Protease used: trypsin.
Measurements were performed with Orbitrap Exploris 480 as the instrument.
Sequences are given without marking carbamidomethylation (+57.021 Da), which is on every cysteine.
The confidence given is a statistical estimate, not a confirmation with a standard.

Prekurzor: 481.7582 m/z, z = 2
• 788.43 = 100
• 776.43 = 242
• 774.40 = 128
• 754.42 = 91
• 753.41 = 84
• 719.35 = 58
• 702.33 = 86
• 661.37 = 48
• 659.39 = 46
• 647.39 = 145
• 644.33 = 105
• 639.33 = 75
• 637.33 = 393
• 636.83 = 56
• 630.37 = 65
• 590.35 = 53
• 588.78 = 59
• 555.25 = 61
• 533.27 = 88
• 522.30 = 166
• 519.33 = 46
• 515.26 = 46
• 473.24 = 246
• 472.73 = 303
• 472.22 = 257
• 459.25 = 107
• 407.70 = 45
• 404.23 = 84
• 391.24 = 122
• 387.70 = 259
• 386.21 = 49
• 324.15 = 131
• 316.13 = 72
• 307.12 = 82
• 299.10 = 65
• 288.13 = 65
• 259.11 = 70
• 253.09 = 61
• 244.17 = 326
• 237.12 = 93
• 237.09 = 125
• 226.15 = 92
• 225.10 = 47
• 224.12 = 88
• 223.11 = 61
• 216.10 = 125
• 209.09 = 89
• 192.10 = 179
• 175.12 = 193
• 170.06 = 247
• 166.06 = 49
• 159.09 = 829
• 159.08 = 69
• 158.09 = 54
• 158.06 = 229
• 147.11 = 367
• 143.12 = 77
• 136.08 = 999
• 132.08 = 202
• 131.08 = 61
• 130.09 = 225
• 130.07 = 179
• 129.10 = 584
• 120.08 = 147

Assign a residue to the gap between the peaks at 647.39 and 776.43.
The two peaks differ by 129.04; this matches glutamate (E), residue mass 129.04.

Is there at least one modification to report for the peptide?
No, there is none to report.

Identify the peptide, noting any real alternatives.
WEQKFPK
Posterior probability: 99%

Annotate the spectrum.
y1 (147.11) | y2 (244.17) | y3 (391.24) | y4 (519.33) | y5 (647.39) | y6 (776.43) | b2 (316.13) | b5 (719.35) | y1-H2O (129.10) | y1-NH3 (130.09) | y2-H2O (226.15) | y5-NH3 (630.37) | b4-NH3 (555.25) | b5-NH3 (702.33) | a2 (288.13) | internal-QKF (404.23) | internal-EQKF (533.27) | Imm-F (120.08) | Imm-W (159.09)

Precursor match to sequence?
A theoretical m/z of 481.7584 puts the error at -0.3 ppm.

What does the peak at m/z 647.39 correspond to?
For m/z 647.39, the assignment is y5: the last 5 residues (QKFPK), charge 1+.

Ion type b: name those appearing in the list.
b2 and b5.